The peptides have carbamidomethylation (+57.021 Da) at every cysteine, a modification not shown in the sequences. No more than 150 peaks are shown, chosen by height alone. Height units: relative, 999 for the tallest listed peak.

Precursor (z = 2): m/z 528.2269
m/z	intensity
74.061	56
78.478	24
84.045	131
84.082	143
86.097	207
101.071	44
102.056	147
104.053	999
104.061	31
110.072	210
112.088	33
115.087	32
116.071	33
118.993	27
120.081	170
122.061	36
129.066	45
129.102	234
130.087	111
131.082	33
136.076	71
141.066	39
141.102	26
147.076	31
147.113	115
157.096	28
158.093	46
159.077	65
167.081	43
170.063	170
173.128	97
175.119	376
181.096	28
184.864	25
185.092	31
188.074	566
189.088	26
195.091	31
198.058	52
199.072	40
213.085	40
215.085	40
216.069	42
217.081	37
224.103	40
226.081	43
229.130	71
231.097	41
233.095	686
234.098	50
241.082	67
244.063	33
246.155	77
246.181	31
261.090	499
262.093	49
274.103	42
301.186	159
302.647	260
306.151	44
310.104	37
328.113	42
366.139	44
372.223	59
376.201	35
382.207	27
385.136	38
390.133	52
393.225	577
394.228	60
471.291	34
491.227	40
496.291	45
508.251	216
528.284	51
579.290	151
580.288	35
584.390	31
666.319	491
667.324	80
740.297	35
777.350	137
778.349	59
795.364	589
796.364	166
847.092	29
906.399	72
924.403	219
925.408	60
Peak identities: y1 (175.119), y2 (246.155), y3 (393.225), y4 (508.251), y5 (579.290), y6 (666.319), y7 (795.364), y8 (924.403), b2 (261.090), b3 (390.133), y1-NH3 (158.093), y2-NH3 (229.130), y3-NH3 (376.201), y4-NH3 (491.227), y7-H2O (777.350), y8-H2O (906.399), a2 (233.095), internal SA-CO (131.082), internal SA-H2O (141.066), internal SA (159.077), internal ES-CO (189.088), internal ES-H2O (199.072), internal ES (217.081), internal SAD (274.103), imm E-H2O (84.045), imm E (102.056), imm M (104.053), imm R-NH3 (112.088), imm F (120.081), a2+i (234.098), b2+i (262.093), y3+i (394.228), y5+i (580.288), y6+i (667.324), y7-H2O+i (778.349), y7+i (796.364), y8+i (925.408)
Ranking:
1. MEESADFAR | confident
Mods: none
Formula: C43H66N12O17S
Calculated monoisotopic mass: 1054.4390 Da
Error: +0.3 ppm
Share of listed intensity explained: 63%
Cleavages seen: 8 of 8
Source protein: Aldehyde dehydrogenase (A0A068Y8L2)
Protein's organism: Echinococcus multilocularis
Observed mass: 1054.439 Da
Order taken from the database: none

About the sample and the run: Sample species: Echinococcus multilocularis. Recorded for this sample: material: metacestode vesicle tissue; method: nanoLC C18, Q Exactive, data-dependent label-free. Proteins were cut into peptides with trypsin. The spectra were recorded with HCD fragmentation.